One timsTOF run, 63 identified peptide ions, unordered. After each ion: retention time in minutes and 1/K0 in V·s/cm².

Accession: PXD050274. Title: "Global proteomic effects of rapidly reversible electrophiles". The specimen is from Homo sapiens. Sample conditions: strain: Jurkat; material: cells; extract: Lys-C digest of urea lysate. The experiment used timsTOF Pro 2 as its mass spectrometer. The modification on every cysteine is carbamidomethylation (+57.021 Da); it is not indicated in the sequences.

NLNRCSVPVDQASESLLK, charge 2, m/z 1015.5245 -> 1/K0 1.173, RT 29.3 min
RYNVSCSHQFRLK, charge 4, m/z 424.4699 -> 1/K0 0.723, RT 19.7 min
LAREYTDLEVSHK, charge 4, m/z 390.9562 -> 1/K0 0.727, RT 21.4 min
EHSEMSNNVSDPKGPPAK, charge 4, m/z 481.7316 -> 1/K0 0.809, RT 15.7 min
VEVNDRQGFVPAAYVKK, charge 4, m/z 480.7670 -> 1/K0 0.797, RT 25.8 min
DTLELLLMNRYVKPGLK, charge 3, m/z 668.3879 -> 1/K0 0.917, RT 39.9 min
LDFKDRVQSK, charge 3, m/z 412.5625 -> 1/K0 0.711, RT 19.0 min
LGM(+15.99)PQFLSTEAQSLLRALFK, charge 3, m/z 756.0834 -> 1/K0 0.984, RT 54.5 min
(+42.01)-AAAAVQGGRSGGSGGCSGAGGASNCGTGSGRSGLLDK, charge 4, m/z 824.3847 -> 1/K0 1.051, RT 23.1 min
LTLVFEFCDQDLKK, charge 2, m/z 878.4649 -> 1/K0 1.139, RT 39.1 min
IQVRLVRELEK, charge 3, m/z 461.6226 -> 1/K0 0.768, RT 25.6 min
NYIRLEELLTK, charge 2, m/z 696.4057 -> 1/K0 1.027, RT 35.9 min
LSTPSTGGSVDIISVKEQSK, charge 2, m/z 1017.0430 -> 1/K0 1.261, RT 28.1 min
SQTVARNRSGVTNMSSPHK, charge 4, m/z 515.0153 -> 1/K0 0.773, RT 13.8 min
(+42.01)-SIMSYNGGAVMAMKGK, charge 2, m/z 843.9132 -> 1/K0 1.092, RT 35.0 min
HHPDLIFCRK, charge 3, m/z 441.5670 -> 1/K0 0.767, RT 19.9 min
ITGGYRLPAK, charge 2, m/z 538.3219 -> 1/K0 0.876, RT 21.0 min
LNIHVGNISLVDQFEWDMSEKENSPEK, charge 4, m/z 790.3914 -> 1/K0 0.962, RT 41.8 min
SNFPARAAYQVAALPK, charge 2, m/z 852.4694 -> 1/K0 1.180, RT 30.1 min
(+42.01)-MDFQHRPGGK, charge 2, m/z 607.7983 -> 1/K0 0.911, RT 21.7 min
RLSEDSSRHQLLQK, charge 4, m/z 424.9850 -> 1/K0 0.747, RT 16.0 min
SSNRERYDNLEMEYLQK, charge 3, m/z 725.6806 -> 1/K0 0.919, RT 27.3 min
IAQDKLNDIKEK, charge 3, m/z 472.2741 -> 1/K0 0.767, RT 17.6 min
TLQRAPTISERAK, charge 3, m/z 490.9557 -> 1/K0 0.819, RT 16.8 min
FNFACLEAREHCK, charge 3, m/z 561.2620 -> 1/K0 0.829, RT 27.1 min
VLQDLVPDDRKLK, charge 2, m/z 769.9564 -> 1/K0 1.091, RT 26.3 min
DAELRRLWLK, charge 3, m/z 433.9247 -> 1/K0 0.725, RT 29.5 min
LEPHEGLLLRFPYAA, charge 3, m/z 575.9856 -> 1/K0 0.801, RT 39.4 min
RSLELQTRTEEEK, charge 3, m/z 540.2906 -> 1/K0 0.845, RT 17.2 min
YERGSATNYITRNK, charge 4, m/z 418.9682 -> 1/K0 0.745, RT 17.6 min
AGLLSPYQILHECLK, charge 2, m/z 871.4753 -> 1/K0 1.169, RT 40.3 min
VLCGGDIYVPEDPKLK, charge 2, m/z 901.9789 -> 1/K0 1.178, RT 30.8 min
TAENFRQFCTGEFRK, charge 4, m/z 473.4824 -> 1/K0 0.768, RT 25.3 min
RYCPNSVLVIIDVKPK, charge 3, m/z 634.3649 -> 1/K0 0.935, RT 33.3 min
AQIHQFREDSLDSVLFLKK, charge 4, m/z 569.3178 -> 1/K0 0.876, RT 33.4 min
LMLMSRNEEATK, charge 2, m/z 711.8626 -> 1/K0 1.030, RT 22.9 min
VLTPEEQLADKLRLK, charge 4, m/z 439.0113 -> 1/K0 0.744, RT 33.3 min
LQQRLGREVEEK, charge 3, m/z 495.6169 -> 1/K0 0.795, RT 15.8 min
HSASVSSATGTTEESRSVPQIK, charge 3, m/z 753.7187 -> 1/K0 0.993, RT 20.5 min
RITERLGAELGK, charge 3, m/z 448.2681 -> 1/K0 0.820, RT 21.1 min
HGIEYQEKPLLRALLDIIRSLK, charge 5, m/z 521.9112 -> 1/K0 0.835, RT 51.5 min
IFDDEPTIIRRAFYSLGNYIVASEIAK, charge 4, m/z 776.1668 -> 1/K0 0.959, RT 52.4 min
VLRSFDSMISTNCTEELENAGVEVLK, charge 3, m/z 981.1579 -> 1/K0 1.009, RT 41.4 min
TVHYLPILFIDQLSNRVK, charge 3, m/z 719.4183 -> 1/K0 1.011, RT 44.3 min
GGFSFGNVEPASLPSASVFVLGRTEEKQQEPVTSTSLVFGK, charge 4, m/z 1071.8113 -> 1/K0 1.186, RT 44.8 min
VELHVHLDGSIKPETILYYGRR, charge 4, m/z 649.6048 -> 1/K0 0.922, RT 34.0 min
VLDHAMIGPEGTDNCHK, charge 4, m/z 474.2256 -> 1/K0 0.825, RT 21.6 min
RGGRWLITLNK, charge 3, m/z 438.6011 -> 1/K0 0.788, RT 26.8 min
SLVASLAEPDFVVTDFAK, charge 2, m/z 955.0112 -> 1/K0 1.159, RT 46.0 min
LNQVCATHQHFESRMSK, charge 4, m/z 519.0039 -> 1/K0 0.808, RT 17.9 min
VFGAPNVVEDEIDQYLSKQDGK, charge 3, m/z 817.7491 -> 1/K0 1.008, RT 44.8 min
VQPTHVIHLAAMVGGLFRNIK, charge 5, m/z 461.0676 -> 1/K0 0.822, RT 41.1 min
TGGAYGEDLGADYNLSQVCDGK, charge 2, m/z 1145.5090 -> 1/K0 1.219, RT 32.5 min
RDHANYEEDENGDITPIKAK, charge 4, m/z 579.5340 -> 1/K0 0.901, RT 20.1 min
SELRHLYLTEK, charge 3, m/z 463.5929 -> 1/K0 0.808, RT 22.4 min
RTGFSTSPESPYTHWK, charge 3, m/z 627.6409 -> 1/K0 0.895, RT 24.8 min
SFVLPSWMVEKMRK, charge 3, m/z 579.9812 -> 1/K0 0.854, RT 37.0 min
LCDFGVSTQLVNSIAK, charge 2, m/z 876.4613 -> 1/K0 1.120, RT 40.3 min
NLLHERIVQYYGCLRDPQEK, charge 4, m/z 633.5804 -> 1/K0 0.878, RT 30.3 min
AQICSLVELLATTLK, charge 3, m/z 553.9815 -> 1/K0 0.828, RT 55.2 min
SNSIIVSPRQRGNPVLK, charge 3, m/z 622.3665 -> 1/K0 0.882, RT 23.0 min
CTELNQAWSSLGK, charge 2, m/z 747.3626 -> 1/K0 1.013, RT 32.8 min
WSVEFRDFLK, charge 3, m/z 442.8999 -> 1/K0 0.758, RT 39.5 min